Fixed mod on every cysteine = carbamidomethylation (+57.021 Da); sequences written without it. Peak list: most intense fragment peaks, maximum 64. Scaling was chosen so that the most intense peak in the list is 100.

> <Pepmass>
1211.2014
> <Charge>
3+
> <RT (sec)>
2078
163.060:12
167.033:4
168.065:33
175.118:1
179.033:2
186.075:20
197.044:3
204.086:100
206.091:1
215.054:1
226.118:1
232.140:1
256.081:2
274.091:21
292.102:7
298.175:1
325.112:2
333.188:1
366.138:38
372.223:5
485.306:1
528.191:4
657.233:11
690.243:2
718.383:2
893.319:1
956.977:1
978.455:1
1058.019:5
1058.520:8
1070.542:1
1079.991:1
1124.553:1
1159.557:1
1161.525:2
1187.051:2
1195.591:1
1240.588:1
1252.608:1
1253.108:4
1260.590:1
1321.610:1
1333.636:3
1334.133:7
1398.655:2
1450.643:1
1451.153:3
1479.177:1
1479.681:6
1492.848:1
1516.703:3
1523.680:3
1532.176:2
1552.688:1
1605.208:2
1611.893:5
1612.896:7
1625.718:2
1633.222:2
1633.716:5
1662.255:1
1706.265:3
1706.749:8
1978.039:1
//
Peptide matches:
- ITPNNNGTYACFVSNLATGR with an N-glycan of about 1461 Da, composition not settled, taking the precursor as the M+1 isotope peak | fairly confident, 90%
Precursor neutral mass: 3630.582 Da
Ions assigned:
- 204.09: HexNAc oxonium
- 366.14: HexHexNAc oxonium
- 168.07: HexNAc-2H2O oxonium
- 186.08: HexNAc-H2O oxonium
- 528.19: Hex2HexNAc oxonium
- 1516.70: y14+
- 1451.15: Y4++ isotope
- 1187.05: Y1++
- 718.38: y7+
- 1124.55: y10+
- 175.12: y1+
- 978.46: y18++
- 1195.59: y11+
- 333.19: y3+
- 1450.64: Y4++
- 232.14: y2+

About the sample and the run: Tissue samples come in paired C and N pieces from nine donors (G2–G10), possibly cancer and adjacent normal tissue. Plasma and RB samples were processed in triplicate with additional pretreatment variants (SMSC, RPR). Enzyme: trypsin. The spectra were recorded with HCD fragmentation.